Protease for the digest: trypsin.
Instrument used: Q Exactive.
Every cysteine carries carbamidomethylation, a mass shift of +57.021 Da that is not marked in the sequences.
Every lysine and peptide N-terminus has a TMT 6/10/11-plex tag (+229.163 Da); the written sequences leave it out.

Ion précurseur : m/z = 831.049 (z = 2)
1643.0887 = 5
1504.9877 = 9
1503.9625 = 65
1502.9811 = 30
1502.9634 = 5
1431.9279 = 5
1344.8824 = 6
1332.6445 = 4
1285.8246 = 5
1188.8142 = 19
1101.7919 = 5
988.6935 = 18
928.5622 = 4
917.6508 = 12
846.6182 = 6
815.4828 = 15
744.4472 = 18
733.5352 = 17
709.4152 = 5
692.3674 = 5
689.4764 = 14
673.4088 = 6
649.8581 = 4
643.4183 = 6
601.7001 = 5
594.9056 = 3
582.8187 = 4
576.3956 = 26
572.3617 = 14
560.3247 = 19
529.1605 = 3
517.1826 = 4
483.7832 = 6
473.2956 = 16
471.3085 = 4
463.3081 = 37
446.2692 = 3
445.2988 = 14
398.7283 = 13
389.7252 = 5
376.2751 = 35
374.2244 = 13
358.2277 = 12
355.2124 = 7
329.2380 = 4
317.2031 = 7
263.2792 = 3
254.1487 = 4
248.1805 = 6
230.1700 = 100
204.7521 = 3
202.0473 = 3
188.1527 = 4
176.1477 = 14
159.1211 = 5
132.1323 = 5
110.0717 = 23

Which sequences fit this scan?
SGVSLAALKK
Confidence: near certain
Also possible: none found

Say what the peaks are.
cleaved tag at 230.1700 | b1 at 317.2031 | b2 at 374.2244 | y1 at 376.2751 | a3 at 445.2988 | b3 at 473.2956 | b4 at 560.3247 | y7(2+) at 594.9056 | b9(2+) at 643.4183 | b5 at 673.4088 | y2 at 733.5352 | b6 at 744.4472 | b7 at 815.4828 | y3 at 846.6182 | y4 at 917.6508 | b8 at 928.5622 | y5 at 988.6935 | y7 at 1188.8142 | b9 at 1285.8246

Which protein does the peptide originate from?
Histone H1.4 (H1-4, P10412), residues 55 to 64; it is shared, with other genes numbering 2.

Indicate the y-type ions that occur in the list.
y1, y2, y3, y4, y5 and y7.

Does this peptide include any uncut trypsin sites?
Yes, 1; the enzyme did not cut after K9.

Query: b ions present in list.
b1, b2, b3, b4, b5, b6, b7, b8 and b9.